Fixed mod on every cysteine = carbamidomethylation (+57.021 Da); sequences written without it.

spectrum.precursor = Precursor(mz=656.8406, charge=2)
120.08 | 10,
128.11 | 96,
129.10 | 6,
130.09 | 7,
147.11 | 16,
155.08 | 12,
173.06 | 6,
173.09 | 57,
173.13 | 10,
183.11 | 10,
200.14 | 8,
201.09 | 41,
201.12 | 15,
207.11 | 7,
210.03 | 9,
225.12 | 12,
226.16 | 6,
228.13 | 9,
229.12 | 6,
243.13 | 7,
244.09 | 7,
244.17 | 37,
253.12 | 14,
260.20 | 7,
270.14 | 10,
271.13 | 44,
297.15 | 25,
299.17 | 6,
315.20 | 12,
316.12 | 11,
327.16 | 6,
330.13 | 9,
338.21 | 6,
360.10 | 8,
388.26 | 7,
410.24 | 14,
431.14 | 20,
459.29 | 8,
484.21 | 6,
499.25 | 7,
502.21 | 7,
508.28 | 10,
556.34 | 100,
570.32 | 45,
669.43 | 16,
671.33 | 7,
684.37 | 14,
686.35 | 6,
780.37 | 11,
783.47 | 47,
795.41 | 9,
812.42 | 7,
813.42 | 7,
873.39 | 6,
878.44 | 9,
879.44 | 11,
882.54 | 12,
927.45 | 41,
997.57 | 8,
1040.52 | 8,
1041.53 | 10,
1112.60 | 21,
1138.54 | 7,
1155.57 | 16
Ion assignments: y1 +K at 147.11 | y2 +L at 260.20 | y3 +Q at 388.26 | y4 +A at 459.29 | y5 +P at 556.34 | y6 +L at 669.43 | y7 +N at 783.47 | y8 +V at 882.54 | y9 +D at 997.57 | y10 +D at 1112.60 | b2 +AE at 201.09 | b3 +D at 316.12 | b4 +D at 431.14 | y1-H2O at 129.10 | y1-NH3 at 130.09 | a2 at 173.09 | internal PAQ at 297.15 | internal DDV at 330.13 | internal EDD at 360.10 | internal LPAQ at 410.24
Candidates, best first:
- AEDDVNLPAQLK (firm, 99%)
Molecular formula: C56H93N15O21; Monoisotopic mass: 1311.6670 Da; Explained intensity: 42%; Bond coverage: 10 of 11; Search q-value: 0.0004; Source protein: Phosphoenolpyruvate-dependent phosphotransferase system (ptsP, P37177); Position in protein: 419-430; Organism: Escherichia coli; Neutral mass: 1311.667 Da; Order not fixed by the main ion series: A1-E2

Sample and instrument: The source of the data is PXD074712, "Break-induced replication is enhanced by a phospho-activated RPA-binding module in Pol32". Organisms in this study: Escherichia coli and Saccharomyces cerevisiae. Sample conditions: material: recombinant Trx-Pol32 RBM (aa 248-264) fusion protein expressed in E. coli; treatment: in vitro kinase reaction with TAP-tagged Cdc5. The proteins were cleaved with trypsin. Spectra were recorded on Orbitrap Exploris 480 using HCD fragmentation.